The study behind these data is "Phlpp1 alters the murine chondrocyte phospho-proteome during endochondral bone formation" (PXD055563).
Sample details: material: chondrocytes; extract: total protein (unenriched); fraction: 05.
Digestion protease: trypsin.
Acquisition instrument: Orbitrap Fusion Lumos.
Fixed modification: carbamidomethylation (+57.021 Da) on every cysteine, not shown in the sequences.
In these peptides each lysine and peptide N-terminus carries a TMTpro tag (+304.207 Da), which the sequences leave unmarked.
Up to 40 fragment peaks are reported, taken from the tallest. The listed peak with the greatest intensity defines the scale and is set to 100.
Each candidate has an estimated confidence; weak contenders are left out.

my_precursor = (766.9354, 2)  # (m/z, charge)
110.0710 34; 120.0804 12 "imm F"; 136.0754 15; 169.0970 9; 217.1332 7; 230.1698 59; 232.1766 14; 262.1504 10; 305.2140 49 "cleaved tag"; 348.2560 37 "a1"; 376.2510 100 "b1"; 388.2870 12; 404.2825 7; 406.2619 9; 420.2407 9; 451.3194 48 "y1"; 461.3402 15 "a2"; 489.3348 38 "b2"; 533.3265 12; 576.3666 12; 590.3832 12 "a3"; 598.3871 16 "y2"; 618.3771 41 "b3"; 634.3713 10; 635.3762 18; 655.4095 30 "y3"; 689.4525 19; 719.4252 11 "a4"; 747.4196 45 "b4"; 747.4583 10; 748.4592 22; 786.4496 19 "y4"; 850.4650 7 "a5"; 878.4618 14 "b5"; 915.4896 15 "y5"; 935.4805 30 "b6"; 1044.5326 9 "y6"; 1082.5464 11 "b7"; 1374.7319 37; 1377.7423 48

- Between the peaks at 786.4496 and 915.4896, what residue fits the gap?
  The residue mass of glutamate (E) is 129.0426, which matches the gap of 129.0400.

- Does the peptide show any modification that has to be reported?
  The answer is no.

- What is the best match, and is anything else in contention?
  AIEEMGFK (prob. 0.99)